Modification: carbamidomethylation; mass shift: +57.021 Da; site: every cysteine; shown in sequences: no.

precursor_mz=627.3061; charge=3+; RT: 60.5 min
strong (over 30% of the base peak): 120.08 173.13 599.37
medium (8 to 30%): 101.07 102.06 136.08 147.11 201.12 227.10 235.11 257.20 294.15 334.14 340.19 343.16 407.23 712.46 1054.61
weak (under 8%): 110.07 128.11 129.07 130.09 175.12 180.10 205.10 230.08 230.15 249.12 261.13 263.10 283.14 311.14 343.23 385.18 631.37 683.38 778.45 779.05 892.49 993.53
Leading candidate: FGEIM(ox)QQAEFYILM(ox)K
ID confidence: good
Modified residues: oxidation on M5 and oxidation on M14; Chemical formula: C86H130N18O25S2; Monoisotopic mass: 1878.8896 Da; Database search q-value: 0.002; Protein: Glycine reductase complex protein GrdC (grdC, S6A7X5); Residues: 91-105
Peak labels: 147.11 y1, 294.15 y2, 407.23 y3, 683.38 y5, 205.10 b2, 334.14 b3, 130.09 y1-NH3, 230.15 y2-CH4SO, 343.23 y3-CH4SO, 101.07 imm(Q), 102.06 imm(E), 120.08 imm(F), 136.08 imm(Y)

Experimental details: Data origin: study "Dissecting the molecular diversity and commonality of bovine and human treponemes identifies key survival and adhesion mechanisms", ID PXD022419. Conditions of this sample: organism: Treponema pedis; material: cell pellet. enzyme=trypsin. Note that the instrument was Q Exactive.